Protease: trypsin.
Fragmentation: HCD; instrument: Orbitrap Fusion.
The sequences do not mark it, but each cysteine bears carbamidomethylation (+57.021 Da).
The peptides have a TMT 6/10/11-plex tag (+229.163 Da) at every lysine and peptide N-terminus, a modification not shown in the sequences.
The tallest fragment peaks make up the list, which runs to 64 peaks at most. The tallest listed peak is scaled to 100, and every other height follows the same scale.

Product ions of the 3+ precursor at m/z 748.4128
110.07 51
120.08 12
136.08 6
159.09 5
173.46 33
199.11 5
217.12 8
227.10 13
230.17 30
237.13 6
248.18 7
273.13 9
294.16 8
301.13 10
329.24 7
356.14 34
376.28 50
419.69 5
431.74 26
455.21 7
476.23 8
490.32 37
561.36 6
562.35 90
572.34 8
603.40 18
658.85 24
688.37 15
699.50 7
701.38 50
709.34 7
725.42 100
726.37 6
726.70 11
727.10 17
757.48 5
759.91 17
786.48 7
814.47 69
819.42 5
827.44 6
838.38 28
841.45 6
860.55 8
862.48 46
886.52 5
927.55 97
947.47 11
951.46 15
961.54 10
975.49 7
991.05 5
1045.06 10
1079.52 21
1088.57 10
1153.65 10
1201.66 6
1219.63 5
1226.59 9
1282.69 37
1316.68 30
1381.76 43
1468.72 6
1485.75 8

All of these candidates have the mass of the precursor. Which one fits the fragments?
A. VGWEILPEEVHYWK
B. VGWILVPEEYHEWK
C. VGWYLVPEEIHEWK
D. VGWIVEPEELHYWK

A - VGWEILPEEVHYWK. A count of matched b and y ions gives 19 for A, 5 for B, 5 for C and 10 for D.

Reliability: very strong
Matched peaks: y3 at 725.42 | b6 at 927.55 | y2 at 562.35 | b5 at 814.47 | imm. H at 110.07 | y1 at 376.28 | b4 at 701.38 | y4 at 862.48 | b10 at 1381.76 | b9 at 1282.69 | PEE internal at 356.14 | y8 at 1316.68 | whole tag at 230.17 | y4²⁺ at 431.74 | y8²⁺ at 658.85 | b11²⁺ at 759.91 | PE internal at 227.10 | y5 at 961.54 | b8 at 1153.65 | HY internal at 301.13 | HY-CO internal at 273.13 | b3 at 572.34 | b1 at 329.24 | a5 at 786.48 | PEEV internal at 455.21 | b12²⁺ at 841.45 | y11-H2O²⁺ at 827.44 | VH internal at 237.13 | imm. Y at 136.08 | y7 at 1219.63 | PE-CO internal at 199.11 | imm. W at 159.09